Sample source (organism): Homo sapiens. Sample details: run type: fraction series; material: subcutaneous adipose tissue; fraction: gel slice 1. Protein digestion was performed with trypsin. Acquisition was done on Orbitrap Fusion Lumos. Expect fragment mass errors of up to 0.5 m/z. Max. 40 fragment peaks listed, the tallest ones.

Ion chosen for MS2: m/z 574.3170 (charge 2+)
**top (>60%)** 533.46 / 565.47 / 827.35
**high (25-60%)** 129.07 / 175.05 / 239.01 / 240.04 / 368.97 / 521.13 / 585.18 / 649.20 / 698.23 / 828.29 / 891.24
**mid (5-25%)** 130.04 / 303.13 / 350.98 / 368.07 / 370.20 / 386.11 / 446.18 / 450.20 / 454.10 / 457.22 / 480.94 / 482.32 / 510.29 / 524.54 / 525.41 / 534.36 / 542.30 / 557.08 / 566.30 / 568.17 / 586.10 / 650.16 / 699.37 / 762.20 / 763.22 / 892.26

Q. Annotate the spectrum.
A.
m/z 175.05: y1 +R
m/z 303.13: y2 +K
m/z 450.20: y3 +M[+15.9949]
m/z 521.13: y4 +A
m/z 649.20: y5 +Q
m/z 762.20: y6 +I
m/z 891.24: y7 +E
m/z 446.18: y7^2
m/z 510.29: y8^2 +K
m/z 386.11: b3 +QKE
m/z 698.23: b6 +IQA
m/z 239.01: b2-H2O
m/z 240.04: b2-NH3
m/z 368.07: b3-H2O
m/z 368.97: b3-NH3
m/z 827.35: b7-H2O
m/z 565.47: precursor-H2O^2
m/z 650.16: y5 13C
m/z 699.37: b6 13C
m/z 763.22: y6 13C
m/z 892.26: y7 13C

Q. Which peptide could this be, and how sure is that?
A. {"QKEIQAM[+15.9949]KR": "99%"}

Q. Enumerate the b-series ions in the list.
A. b3 and b6.

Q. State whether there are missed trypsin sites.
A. 2: after K2 and K8.

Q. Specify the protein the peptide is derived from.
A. Spectrin alpha chain, erythrocytic 1 (SPTA1, P02549), residues 2203 to 2211.